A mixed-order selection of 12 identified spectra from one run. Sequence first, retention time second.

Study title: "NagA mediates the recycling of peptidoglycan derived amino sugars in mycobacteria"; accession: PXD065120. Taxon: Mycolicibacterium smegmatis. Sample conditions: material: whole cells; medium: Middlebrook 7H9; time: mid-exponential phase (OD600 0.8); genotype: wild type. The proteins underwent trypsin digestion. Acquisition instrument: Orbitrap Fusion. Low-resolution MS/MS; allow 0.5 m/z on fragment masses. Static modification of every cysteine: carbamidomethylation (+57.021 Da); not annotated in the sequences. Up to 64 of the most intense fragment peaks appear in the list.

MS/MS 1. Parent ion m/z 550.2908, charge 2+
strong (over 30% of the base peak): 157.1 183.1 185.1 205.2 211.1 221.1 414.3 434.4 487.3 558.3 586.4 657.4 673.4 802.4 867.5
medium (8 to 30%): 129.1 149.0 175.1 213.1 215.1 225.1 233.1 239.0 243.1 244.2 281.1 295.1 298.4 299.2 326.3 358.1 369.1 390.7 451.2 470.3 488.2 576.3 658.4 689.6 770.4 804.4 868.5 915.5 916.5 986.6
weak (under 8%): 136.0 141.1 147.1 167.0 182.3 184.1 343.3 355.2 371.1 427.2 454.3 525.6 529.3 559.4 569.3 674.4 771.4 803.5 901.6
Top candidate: LALEDAPAGSR
Estimated confidence: 99%
Peak assignments: [(157.1, "a2+ or y1-H2O+"), (167.0, "b2-H2O+"), (175.1, "y1+"), (185.1, "b2+"), (298.4, "b3+"), (427.2, "b4+"), (470.3, "y5-NH3+"), (487.3, "y5+"), (488.2, "y5+ 13C"), (558.3, "y6+"), (559.4, "y6+ 13C"), (673.4, "y7+"), (674.4, "y7+ 13C"), (802.4, "y8+"), (803.5, "y8+ 13C"), (915.5, "y9+"), (916.5, "y9+ 13C"), (986.6, "y10+")]
Recorded at 33.7 min

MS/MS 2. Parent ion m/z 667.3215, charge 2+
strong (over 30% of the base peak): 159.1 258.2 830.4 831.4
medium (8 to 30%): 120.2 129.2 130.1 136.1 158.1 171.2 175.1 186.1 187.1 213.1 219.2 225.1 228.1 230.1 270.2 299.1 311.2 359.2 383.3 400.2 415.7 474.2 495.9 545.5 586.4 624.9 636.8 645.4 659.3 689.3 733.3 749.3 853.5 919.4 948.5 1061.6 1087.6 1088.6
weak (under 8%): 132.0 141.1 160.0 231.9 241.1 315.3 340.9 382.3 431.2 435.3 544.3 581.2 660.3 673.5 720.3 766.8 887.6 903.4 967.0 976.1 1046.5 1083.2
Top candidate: FVPCPFGEPGAR
Estimated confidence: 99%
Peak assignments: [(158.1, "y1-NH3+"), (175.1, "y1+"), (219.2, "a2+"), (228.1, "y2-H2O+"), (382.3, "y4-H2O+"), (383.3, "y4-NH3+"), (400.2, "y4+"), (415.7, "y8++"), (495.9, "y9++"), (544.3, "y10++"), (586.4, "y6+"), (733.3, "y7+"), (830.4, "y8+"), (831.4, "y8+ 13C"), (1087.6, "y10+")]
Recorded at 57.2 min

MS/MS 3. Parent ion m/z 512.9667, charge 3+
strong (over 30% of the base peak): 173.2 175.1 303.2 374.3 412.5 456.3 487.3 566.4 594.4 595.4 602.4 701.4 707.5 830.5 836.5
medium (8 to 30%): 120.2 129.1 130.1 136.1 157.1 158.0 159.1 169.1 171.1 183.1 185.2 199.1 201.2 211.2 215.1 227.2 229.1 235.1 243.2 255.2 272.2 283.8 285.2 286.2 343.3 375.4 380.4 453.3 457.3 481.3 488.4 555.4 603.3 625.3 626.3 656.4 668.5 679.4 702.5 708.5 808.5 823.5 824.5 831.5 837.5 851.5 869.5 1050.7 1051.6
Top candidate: AGRPVLIEVDLAGAR
Estimated confidence: 99%
Peak assignments: [(129.1, "b2+"), (157.1, "y1-H2O+"), (175.1, "y1+"), (229.1, "y2-NH3+"), (285.2, "b3+"), (303.2, "y3+"), (374.3, "y4+"), (375.4, "y4+ 13C"), (453.3, "a5+"), (481.3, "b5+"), (487.3, "y5+"), (488.4, "y5+ 13C"), (566.4, "a6+"), (594.4, "b6+"), (595.4, "b6+ 13C"), (602.4, "y6+"), (603.3, "y6+ 13C"), (701.4, "y7+"), (702.5, "y7+ 13C"), (707.5, "b7+"), (708.5, "b7+ 13C"), (830.5, "y8+"), (831.5, "y8+ 13C"), (836.5, "b8+"), (837.5, "b8+ 13C"), (1050.7, "b10+"), (1051.6, "b10+ 13C")]
Recorded at 57.5 min

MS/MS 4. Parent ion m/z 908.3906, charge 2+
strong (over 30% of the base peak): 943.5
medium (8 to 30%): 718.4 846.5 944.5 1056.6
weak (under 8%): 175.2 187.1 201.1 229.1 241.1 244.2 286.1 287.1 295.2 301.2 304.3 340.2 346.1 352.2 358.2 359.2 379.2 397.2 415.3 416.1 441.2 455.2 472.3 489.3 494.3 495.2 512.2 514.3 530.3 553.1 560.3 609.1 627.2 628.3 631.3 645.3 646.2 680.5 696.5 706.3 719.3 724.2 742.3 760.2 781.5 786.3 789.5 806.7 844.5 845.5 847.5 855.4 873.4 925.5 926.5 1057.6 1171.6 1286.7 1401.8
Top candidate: GGGGGEDDDLPGASAAGQER
Estimated confidence: 99%
Peak assignments: [(175.2, "y1+"), (229.1, "b4+"), (304.3, "y2+"), (397.2, "b6-H2O+"), (489.3, "y4+"), (512.2, "b7-H2O+"), (530.3, "b7+"), (560.3, "y5+"), (627.2, "b8-H2O+"), (631.3, "y6+"), (645.3, "b8+"), (718.4, "y7+"), (719.3, "y7+ 13C"), (742.3, "b9-H2O+"), (760.2, "b9+"), (789.5, "y8+"), (846.5, "y9+"), (847.5, "y9+ 13C"), (855.4, "b10-H2O+"), (873.4, "b10+"), (925.5, "y10-H2O+"), (926.5, "y10-NH3+"), (943.5, "y10+"), (944.5, "y10+ 13C"), (1056.6, "y11+"), (1057.6, "y11+ 13C"), (1171.6, "y12+"), (1286.7, "y13+")]
Recorded at 31.3 min

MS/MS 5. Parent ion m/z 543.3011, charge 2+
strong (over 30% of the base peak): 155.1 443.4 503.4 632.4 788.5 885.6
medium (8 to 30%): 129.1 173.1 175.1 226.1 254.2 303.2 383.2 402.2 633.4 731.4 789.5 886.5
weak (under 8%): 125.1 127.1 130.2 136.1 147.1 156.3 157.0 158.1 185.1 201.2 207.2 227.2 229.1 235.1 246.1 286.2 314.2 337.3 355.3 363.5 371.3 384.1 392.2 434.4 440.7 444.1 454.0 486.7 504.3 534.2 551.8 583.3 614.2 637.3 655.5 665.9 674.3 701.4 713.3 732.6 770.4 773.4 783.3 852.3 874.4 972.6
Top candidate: LSPGVETVGAR
Estimated confidence: 99%
Peak assignments: [(173.1, "a2+"), (175.1, "y1+"), (201.2, "b2+"), (229.1, "y2-NH3+"), (246.1, "y2+"), (286.2, "y3-NH3+"), (303.2, "y3+"), (337.3, "b4-H2O+"), (355.3, "b4+"), (402.2, "y4+"), (443.4, "y9++"), (503.4, "y5+"), (504.3, "y5+ 13C"), (583.3, "b6+"), (632.4, "y6+"), (633.4, "y6+ 13C"), (731.4, "y7+"), (732.6, "y7+ 13C"), (770.4, "y8-H2O+"), (788.5, "y8+"), (789.5, "y8+ 13C"), (885.6, "y9+"), (886.5, "y9+ 13C"), (972.6, "y10+")]
Recorded at 30.9 min

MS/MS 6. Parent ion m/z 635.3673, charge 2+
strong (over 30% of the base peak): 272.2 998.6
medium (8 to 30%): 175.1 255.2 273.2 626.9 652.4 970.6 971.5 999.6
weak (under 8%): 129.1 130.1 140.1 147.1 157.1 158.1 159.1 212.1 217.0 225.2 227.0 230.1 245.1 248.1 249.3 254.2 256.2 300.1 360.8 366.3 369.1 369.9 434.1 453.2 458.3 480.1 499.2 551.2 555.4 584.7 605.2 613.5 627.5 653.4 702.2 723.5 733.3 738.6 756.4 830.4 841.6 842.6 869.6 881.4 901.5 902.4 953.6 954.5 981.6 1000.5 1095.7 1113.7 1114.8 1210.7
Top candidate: RLVAQTSLEPR
Estimated confidence: 99%
Peak assignments: [(129.1, "a1+"), (157.1, "y1-H2O+"), (175.1, "y1+"), (254.2, "y2-H2O+"), (255.2, "y2-NH3+"), (272.2, "y2+"), (626.9, "parent-H2O++"), (652.4, "b6-NH3+"), (653.4, "b6-NH3+ 13C"), (738.6, "b7-H2O+"), (756.4, "b7+"), (830.4, "y7+"), (841.6, "a8+"), (869.6, "b8+"), (901.5, "y8+"), (902.4, "y8+ 13C"), (970.6, "a9+"), (981.6, "b9-NH3+"), (998.6, "b9+"), (999.6, "b9+ 13C"), (1113.7, "y10+"), (1114.8, "y10+ 13C")]
Recorded at 28.9 min

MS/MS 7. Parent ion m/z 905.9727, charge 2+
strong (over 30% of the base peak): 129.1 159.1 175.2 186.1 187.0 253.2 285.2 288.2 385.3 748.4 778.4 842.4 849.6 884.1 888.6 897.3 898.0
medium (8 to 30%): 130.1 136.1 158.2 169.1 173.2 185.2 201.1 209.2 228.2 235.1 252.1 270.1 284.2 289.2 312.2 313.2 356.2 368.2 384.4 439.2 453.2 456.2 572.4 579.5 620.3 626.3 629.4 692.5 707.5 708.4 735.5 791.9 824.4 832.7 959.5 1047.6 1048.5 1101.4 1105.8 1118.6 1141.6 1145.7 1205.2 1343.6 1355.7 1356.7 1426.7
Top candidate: LRDAPLSVMTTWQHR
Estimated confidence: 99%
Peak assignments: [(158.2, "y1-NH3+"), (159.1, "imm(W)"), (175.2, "y1+"), (252.1, "b2-H2O+"), (253.2, "b2-NH3+"), (270.1, "b2+"), (312.2, "y2+"), (368.2, "b3-NH3+"), (385.3, "b3+"), (439.2, "b4-NH3+"), (456.2, "b4+"), (626.3, "y4+"), (735.5, "b7-H2O+"), (849.6, "y14++"), (897.3, "parent-H2O++"), (959.5, "y7+"), (1145.7, "y9+"), (1355.7, "y11+"), (1356.7, "y11+ 13C"), (1426.7, "y12+")]
Recorded at 51.2 min

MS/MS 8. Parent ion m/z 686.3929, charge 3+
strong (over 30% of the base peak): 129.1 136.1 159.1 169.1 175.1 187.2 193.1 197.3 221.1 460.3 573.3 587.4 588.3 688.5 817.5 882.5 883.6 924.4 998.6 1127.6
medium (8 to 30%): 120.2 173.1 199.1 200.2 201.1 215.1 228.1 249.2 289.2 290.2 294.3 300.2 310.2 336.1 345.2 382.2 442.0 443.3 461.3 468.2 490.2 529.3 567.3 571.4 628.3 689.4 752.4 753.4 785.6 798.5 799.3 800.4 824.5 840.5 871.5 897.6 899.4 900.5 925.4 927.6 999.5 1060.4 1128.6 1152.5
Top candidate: VTDKPVTVSFTPVLIPTSR
Estimated confidence: 99%
Peak assignments: [(120.2, "imm(F)"), (173.1, "a2+"), (175.1, "y1+"), (201.1, "b2+"), (345.2, "y3-H2O+"), (442.0, "y8++"), (443.3, "y4-NH3+"), (460.3, "y4+"), (461.3, "y4+ 13C"), (573.3, "y5+"), (785.6, "y7+"), (840.5, "b8+"), (871.5, "y16++"), (882.5, "y8+"), (883.6, "y8+ 13C"), (927.6, "b9+")]
Recorded at 75.7 min

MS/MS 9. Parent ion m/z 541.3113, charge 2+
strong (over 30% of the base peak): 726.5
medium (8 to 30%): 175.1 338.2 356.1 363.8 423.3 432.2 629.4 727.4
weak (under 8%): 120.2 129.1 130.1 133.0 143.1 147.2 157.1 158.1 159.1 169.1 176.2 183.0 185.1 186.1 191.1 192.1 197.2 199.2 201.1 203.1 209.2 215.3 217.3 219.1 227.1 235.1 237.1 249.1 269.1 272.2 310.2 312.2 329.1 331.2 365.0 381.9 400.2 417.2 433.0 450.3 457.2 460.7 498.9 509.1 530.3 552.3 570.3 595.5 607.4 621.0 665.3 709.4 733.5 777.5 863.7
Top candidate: FAHPVLLER
Estimated confidence: 99%
Peak assignments: [(157.1, "y1-H2O+"), (175.1, "y1+"), (191.1, "a2+"), (201.1, "b2-H2O+"), (219.1, "b2+"), (338.2, "b3-H2O+"), (356.1, "b3+"), (363.8, "y6++"), (400.2, "y3-NH3+"), (417.2, "y3+"), (423.3, "y7-H2O++"), (432.2, "y7++"), (530.3, "y4+"), (552.3, "b5+"), (629.4, "y5+"), (665.3, "b6+"), (709.4, "y6-NH3+"), (726.5, "y6+"), (727.4, "y6+ 13C")]
Recorded at 36.9 min

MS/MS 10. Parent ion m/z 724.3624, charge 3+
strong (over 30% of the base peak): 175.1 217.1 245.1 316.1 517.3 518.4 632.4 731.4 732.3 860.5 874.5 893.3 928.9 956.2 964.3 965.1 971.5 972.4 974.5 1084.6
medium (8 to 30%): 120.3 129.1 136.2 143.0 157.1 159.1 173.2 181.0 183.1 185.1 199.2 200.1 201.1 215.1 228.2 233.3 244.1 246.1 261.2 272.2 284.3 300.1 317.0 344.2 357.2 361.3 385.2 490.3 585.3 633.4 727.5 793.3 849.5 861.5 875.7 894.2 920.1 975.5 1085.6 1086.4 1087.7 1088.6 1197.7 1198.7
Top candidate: DEAAAERLDILNEVDGVWR
Estimated confidence: 99%
Peak assignments: [(157.1, "y1-H2O+"), (159.1, "imm(W)"), (175.1, "y1+"), (217.1, "a2+"), (245.1, "b2+"), (316.1, "b3+"), (344.2, "y2-NH3+"), (361.3, "y2+"), (517.3, "y4+"), (518.4, "y4+ 13C"), (632.4, "y5+"), (633.4, "y5+ 13C"), (731.4, "y6+"), (793.3, "y13++"), (860.5, "y7+"), (861.5, "y7+ 13C"), (893.3, "y15++"), (928.9, "y16++"), (964.3, "y17++"), (971.5, "b9+"), (972.4, "b9+ 13C"), (974.5, "y8+"), (975.5, "y8+ 13C"), (1084.6, "b10+"), (1085.6, "b10+ 13C"), (1087.7, "y9+"), (1197.7, "b11+")]
Recorded at 101.8 min

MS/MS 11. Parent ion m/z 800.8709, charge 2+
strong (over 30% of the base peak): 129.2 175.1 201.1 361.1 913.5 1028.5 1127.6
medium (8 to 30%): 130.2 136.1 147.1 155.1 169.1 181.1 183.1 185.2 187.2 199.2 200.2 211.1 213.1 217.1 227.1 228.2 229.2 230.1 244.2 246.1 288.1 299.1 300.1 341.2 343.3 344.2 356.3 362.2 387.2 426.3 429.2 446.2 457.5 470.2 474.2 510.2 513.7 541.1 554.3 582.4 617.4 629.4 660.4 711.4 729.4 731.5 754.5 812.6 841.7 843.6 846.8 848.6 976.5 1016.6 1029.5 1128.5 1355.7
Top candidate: MNDLVDTTEMYLR
Estimated confidence: 99%
Peak assignments: [(136.1, "imm(Y)"), (175.1, "y1+"), (228.2, "b2-H2O+"), (229.2, "b2-NH3+"), (246.1, "b2+"), (288.1, "y2+"), (361.1, "b3+"), (362.2, "b3+ 13C"), (446.2, "a4+"), (457.5, "y7++"), (474.2, "b4+"), (582.4, "y4+"), (711.4, "y5+"), (913.5, "y7+"), (1028.5, "y8+"), (1029.5, "y8+ 13C"), (1127.6, "y9+"), (1128.5, "y9+ 13C"), (1355.7, "y11+")]
Recorded at 86.7 min

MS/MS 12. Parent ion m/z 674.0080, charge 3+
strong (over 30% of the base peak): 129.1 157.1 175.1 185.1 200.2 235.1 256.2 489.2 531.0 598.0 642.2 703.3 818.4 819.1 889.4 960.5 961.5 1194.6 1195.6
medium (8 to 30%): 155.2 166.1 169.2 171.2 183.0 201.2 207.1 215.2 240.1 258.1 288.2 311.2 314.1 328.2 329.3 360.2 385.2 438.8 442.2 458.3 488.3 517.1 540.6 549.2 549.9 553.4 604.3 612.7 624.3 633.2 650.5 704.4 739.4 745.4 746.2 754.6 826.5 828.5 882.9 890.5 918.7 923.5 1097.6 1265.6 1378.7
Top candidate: ALAEKEIAPHAADVDENAR
Estimated confidence: 99%
Peak assignments: [(157.1, "a2+ or y1-H2O+"), (175.1, "y1+"), (185.1, "b2+"), (256.2, "b3+"), (360.2, "y3+"), (385.2, "b4+"), (489.2, "y4+"), (531.0, "b10++"), (549.2, "y10++"), (598.0, "y11++"), (604.3, "y5+"), (624.3, "b6-H2O+ or y12-H2O++"), (633.2, "y12++"), (642.2, "b6+"), (650.5, "b13-H2O++ or y18+++"), (703.3, "y6+"), (704.4, "y6+ 13C"), (745.4, "y14-H2O++"), (754.6, "y14++"), (818.4, "y7+ or y15++"), (826.5, "b8+"), (882.9, "y16++"), (889.4, "y8+"), (890.5, "y8+ 13C"), (918.7, "y17++"), (923.5, "b9+ or b18++"), (960.5, "y9+"), (961.5, "y9+ 13C"), (1097.6, "y10+"), (1194.6, "y11+"), (1195.6, "y11+ 13C"), (1265.6, "y12+"), (1378.7, "y13+")]
Recorded at 29.0 min